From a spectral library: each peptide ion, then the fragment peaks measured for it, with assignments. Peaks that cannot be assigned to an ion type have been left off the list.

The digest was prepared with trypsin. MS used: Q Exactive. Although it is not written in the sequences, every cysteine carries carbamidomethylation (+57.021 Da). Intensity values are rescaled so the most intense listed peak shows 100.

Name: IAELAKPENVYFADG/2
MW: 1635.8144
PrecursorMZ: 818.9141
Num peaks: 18
136.076 100 imm Y
157.134 26 a(2)
185.128 27 b(2)
191.066 51 y(2)
262.102 24 y(3)
314.170 17 b(3)
334.138 11 int FAD
341.145 7 int PEN
385.207 11 int AELA
427.255 5 b(4)
440.213 13 int PENV
498.294 4 b(5)
603.275 5 int PENVY
750.349 4 int PENVYF
809.912 6 parent-H2O^2+
966.524 21 b(9)
1065.597 28 b(10)
1228.654 19 b(11)
Estimated confidence: very high, 99%